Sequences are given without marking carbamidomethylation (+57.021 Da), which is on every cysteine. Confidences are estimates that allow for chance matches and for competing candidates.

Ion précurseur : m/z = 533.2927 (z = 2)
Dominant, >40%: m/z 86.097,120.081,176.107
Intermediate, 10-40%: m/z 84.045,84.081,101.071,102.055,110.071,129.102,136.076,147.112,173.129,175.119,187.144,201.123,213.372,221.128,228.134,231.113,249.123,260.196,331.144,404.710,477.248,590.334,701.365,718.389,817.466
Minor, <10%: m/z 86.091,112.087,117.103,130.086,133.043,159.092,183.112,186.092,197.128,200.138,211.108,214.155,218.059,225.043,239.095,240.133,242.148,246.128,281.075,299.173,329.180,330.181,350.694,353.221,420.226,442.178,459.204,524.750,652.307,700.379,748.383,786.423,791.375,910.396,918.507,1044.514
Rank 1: FTVQLGCIK
Probability correct: 99%
Other candidates: none close
PTMs: only the fixed ones; Molecular formula: C48H80N12O13S; Intensity explained: 68%; Cleavages seen: 8 of 8; Taxon: Dreissena polymorpha; Measured neutral mass: 1064.571 Da; Residues the ladder does not order: none
Peaks accounted for: 84.045 (immonium Q-NH3), 84.081 (immonium K-NH3), 86.097 (immonium L/I), 101.071 (immonium Q), 120.081 (immonium F), 129.102 (y1-H2O), 130.086 (y1-NH3), 133.043 (immonium C(cam)), 147.112 (y1), 173.129 (internal TV-CO), 183.112 (internal TV-H2O), 200.138 (internal VQ-CO), 201.123 (internal TV), 214.155 (internal QL-CO), 218.059 (internal GC), 221.128 (a2), 228.134 (internal VQ), 231.113 (b2-H2O), 242.148 (internal QL), 249.123 (b2), 260.196 (y2), 299.173 (internal QLG), 329.180 (internal TVQ), 330.181 (b3-H2O), 331.144 (internal LGC), 420.226 (y3), 459.204 (internal QLGC), 477.248 (y4), 590.334 (y5), 701.365 (y6-NH3), 718.389 (y6), 817.466 (y7), 918.507 (y8)

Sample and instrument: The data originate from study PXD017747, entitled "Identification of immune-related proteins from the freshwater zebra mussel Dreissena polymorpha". Sample source (organism): Dreissena polymorpha. Digestion enzyme: trypsin. The spectra were recorded on Q Exactive HF.